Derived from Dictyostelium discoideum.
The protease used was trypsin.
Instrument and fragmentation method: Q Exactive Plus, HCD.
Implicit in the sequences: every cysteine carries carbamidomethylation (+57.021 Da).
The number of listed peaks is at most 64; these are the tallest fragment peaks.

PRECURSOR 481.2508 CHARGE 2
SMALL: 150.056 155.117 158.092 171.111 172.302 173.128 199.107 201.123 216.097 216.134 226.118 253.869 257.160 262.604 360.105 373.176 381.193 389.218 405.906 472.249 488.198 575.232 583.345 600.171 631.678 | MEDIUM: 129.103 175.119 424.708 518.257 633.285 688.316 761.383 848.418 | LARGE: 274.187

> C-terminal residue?
The residue is arginine (R).

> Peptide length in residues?
It contains 8 residues.

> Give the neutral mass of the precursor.
Evaluating 2 × (m/z − 1.00728) gives 960.487 Da.

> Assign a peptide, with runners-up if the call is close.
* LSKDEDVR: 99%

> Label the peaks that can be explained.
y1+ +R = 175.119, y2+ +V = 274.187, y3+ +D = 389.218, y4+ +E = 518.257, y5+ +D = 633.285, y6+ +K = 761.383, y6++ = 381.193, y7+ +S = 848.418, y7++ = 424.708, b2+ +LS = 201.123, b6+ = 688.316, y1-NH3+ = 158.092, y2-NH3+ = 257.160, a2+ = 173.128, prec-H2O++ = 472.249, int SK = 216.134, int DED = 360.105, int KDED = 488.198

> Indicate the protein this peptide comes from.
Small ribosomal subunit protein eS6 (rps6, Q54UU3), residues 147 to 154.

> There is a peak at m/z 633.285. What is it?
The ion at m/z 633.285 is y5+, corresponding to the last 5 residues (DEDVR), charge 1+.

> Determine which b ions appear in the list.
b2 and b6.

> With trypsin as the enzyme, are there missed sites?
The count is 1, after K3.